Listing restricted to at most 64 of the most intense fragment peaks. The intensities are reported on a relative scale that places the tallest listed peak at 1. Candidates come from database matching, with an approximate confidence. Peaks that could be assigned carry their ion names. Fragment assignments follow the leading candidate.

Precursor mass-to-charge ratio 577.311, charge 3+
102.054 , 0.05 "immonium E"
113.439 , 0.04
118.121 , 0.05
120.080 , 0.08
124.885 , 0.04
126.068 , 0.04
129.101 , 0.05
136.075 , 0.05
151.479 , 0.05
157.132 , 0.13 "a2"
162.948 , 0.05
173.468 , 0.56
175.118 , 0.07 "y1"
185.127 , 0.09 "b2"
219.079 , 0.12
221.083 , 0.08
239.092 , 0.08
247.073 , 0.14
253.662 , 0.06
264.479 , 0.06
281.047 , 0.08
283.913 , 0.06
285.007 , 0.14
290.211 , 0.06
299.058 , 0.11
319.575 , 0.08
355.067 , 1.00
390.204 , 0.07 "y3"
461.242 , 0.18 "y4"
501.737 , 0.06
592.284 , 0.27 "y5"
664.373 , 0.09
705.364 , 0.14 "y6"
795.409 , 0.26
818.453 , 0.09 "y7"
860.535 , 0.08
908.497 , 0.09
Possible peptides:
  ALESDLSPVLIMATNR (confidence 0.90)
Molecular formula: C74H128N20O25S
Intensity explained: 23%
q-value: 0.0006
Taxon: Labeo rohita
Precursor neutral mass: 1728.911 Da
Residues the ladder does not order: A1-L2, E3-V9, T14-N15

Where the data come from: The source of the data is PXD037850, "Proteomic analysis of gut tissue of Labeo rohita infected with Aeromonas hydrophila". Sample organism: Labeo rohita. Protease used: trypsin. Acquisition details: instrument Orbitrap Fusion, fragmentation HCD.